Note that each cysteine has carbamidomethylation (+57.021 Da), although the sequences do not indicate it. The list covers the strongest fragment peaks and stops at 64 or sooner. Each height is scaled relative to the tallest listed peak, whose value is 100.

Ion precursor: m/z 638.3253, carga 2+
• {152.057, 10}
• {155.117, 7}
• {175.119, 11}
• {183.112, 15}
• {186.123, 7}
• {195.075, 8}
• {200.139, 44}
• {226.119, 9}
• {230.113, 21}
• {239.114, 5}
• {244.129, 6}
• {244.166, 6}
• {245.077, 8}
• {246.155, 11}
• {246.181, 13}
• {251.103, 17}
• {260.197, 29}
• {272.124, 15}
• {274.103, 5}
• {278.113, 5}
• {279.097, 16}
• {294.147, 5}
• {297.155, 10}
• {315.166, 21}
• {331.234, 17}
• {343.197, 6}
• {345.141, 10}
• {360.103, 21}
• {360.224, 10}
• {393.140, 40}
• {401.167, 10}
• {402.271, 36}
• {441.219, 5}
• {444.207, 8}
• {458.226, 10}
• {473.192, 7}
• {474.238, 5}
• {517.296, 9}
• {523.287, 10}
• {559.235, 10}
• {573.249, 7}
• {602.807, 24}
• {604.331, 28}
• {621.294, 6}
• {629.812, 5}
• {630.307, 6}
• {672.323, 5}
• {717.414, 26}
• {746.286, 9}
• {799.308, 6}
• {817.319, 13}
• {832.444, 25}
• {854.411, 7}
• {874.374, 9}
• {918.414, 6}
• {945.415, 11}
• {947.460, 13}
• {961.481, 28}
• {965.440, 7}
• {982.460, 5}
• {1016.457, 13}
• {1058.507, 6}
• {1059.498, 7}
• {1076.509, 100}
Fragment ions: 260.197 -> y2, 331.234 -> y3, 402.271 -> y4, 517.296 -> y5, 604.331 -> y6, 717.414 -> y7, 832.444 -> y8, 961.481 -> y9, 1076.509 -> y10, 602.807 -> y11 2+, 200.139 -> b2, 315.166 -> b3, 444.207 -> b4, 559.235 -> b5, 672.323 -> b6, 874.374 -> b8, 945.415 -> b9, 1016.457 -> b10, 1058.507 -> y10-H2O, 183.112 -> b2-NH3, 297.155 -> b3-H2O, 629.812 -> precursor-NH3 2+, 244.129 -> int KD, 245.077 -> int DE, 274.103 -> int SDA, 345.141 -> int SDAA, 360.103 -> int DED
What it could be: {"AKDEDLSDAALK": "99%"}
Elemental formula: C53H90N14O22; Calculated mass: 1274.6354 Da; Precursor mass error: +0.5 ppm; Matched intensity: 60%; Bond coverage: 10 of 11; Source protein: Large ribosomal subunit protein bL28 (rpmB, Q5LUS9); Order taken from the database: L11-K12

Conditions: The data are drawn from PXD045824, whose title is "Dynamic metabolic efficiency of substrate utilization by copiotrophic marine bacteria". Species listed for the study: Alteromonas macleodii and Ruegeria pomeroyi DSS-3. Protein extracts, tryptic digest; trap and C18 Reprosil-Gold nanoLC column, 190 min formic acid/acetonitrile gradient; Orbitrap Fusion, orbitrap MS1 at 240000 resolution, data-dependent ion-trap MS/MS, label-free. Experimental condition: strain: DSS-3; material: cells; medium: glucose + acetate. The protein sample was treated with trypsin for digestion. Run on Orbitrap Fusion.